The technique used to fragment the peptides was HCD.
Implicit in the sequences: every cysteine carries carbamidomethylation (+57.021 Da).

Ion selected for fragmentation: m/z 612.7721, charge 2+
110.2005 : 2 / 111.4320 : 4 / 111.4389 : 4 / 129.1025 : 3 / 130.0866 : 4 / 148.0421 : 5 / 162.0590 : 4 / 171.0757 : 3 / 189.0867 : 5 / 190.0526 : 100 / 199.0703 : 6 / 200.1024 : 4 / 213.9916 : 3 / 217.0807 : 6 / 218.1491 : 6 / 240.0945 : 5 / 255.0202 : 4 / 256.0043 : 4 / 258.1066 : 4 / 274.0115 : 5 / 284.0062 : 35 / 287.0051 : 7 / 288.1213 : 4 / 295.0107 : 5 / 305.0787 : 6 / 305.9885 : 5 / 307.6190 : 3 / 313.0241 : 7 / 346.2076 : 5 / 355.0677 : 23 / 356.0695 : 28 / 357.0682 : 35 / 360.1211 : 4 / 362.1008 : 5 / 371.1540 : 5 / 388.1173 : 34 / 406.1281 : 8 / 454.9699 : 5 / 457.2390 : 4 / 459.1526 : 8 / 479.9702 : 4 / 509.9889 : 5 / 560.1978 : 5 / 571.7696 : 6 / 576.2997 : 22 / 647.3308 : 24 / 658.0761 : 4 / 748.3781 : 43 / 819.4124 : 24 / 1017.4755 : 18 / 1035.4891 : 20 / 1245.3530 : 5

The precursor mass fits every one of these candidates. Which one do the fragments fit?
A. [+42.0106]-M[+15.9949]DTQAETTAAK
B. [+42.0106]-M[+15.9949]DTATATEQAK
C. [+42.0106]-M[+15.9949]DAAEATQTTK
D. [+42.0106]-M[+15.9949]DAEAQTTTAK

Answer: B

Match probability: 99%
Annotated peaks: 129.1025 = y1-H2O; 130.0866 = y1-NH3; 162.0590 = a1; 189.0867 = int DT-CO; 190.0526 = b1; 199.0703 = int DT-H2O; 200.1024 = int QA; 217.0807 = int DT; 218.1491 = y2; 240.0945 = int EQ-H2O; 258.1066 = int EQ; 305.0787 = b2; 346.2076 = y3; 388.1173 = b3-H2O; 406.1281 = b3; 457.2390 = y4-H2O; 459.1526 = b4-H2O; 560.1978 = b5-H2O; 576.2997 = y5; 647.3308 = y6; 748.3781 = y7; 819.4124 = y8; 1017.4755 = y10-H2O; 1035.4891 = y10